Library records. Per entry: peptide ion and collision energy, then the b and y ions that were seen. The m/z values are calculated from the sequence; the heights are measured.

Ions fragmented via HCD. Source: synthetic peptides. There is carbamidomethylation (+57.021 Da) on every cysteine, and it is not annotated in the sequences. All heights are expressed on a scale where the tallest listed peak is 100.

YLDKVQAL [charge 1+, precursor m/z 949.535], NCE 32
"277.1547","19" b2
"331.1976","5" y3
"392.1816","30" b3
"520.2766","37" b4
"558.3610","9" y5
"619.3450","100" b5
"673.3879","8" y6
"747.4036","26" b6
"818.4407","29" b7

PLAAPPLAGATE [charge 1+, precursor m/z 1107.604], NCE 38
"148.0604","2" y1
"211.1441","69" b2
"249.1081","14" y2
"282.1812","100" b3
"320.1452","1" y3
"353.2183","23" b4
"448.2038","6" y5
"450.2711","22" b5
"547.3239","2" b6
"561.2878","2" y6
"658.3406","23" y7
"660.4079","7" b7
"731.4450","2" b8
"755.3934","74" y8
"788.4665","1" b9

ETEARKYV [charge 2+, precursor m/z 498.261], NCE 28
"118.0863","12" y1
"231.0975","12" b2
"281.1496","34" y2
"383.2163","16" y6 2+
"433.7402","45" y7 2+
"439.7220","100" b7 2+
"636.3828","44" y5
"715.3734","30" b6
"765.4254","60" y6
"866.4730","14" y7
"878.4366","25" b7

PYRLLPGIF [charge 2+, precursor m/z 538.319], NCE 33
"166.0863","52" y1
"279.1703","5" y2
"322.2000","2" b5 2+
"370.7263","3" b6 2+
"399.2371","18" b7 2+
"417.2245","4" b3
"433.2445","12" y4
"455.7791","1" b8 2+
"530.3085","7" b4
"643.3926","36" b5
"797.4669","100" b7
"815.5138","3" y7
"910.5509","27" b8
"978.5771","4" y8

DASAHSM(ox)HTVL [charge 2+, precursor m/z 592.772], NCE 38
"132.1019","11" y1
"187.0713","95" b2
"231.1703","34" y2
"274.1034","56" b3
"332.2180","3" y3
"345.1405","5" b4
"420.7053","7" y7 2+
"427.1665","100" b8 2+
"469.2769","15" y4
"477.6903","67" b9 2+
"482.1994","49" b5
"499.7398","2" y9 2+
"527.2245","3" b10 2+
"569.2314","33" b6
"703.3444","5" y6
"716.2668","39" b7
"840.4033","8" y7
"853.3257","23" b8